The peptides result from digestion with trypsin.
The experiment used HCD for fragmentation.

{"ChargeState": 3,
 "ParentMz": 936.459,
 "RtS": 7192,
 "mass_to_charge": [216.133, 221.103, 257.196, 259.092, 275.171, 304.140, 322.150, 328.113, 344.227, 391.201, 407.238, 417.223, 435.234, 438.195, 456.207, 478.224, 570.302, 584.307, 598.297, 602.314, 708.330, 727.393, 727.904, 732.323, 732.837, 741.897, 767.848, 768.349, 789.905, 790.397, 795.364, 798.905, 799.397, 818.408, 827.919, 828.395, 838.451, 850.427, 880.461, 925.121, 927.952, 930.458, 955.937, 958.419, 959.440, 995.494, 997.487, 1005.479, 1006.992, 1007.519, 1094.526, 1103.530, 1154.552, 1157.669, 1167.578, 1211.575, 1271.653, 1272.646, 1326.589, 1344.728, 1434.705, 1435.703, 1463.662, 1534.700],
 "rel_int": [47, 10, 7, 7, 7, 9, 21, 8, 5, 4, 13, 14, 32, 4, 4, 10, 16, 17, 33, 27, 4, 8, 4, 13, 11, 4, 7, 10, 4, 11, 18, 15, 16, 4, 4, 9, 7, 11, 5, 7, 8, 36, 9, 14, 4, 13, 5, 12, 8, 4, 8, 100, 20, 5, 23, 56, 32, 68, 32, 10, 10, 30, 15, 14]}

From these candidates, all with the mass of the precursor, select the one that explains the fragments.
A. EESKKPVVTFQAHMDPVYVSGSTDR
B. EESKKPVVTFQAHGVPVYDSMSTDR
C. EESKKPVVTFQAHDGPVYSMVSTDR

EESKKPVVTFQAHDGPVYSMVSTDR, option C. b and y ions with a match: 14 for A, 14 for B and 21 for C.

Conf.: 99%
Matched peaks: y3 = 391.201; y4 = 478.224; y6 = 708.330; y7 = 795.364; y8 = 958.419; y10 = 1154.552; y11 = 1211.575; y12 = 1326.589; y13 = 1463.662; y13^2+ = 732.323; y14 = 1534.700; y14^2+ = 767.848; y17^2+ = 955.937; y18^2+ = 1005.479; y20^2+ = 1103.530; y21^2+ = 1167.578; y23^3+ = 850.427; b2 = 259.092; b5 = 602.314; b12 = 1344.728; b14^2+ = 798.905; b18^2+ = 1006.992; y20-H2O^2+ = 1094.526; b3-H2O = 328.113; b4-H2O = 456.207; b5-H2O = 584.307; b8-NH3 = 880.461; b14-H2O^2+ = 789.905; b14-NH3^2+ = 790.397; b15-H2O^2+ = 818.408; precursor-H2O^3+ = 930.458; internal SK = 216.133; internal KK = 257.196; internal SKK = 344.227; y14^2+ isotope = 768.349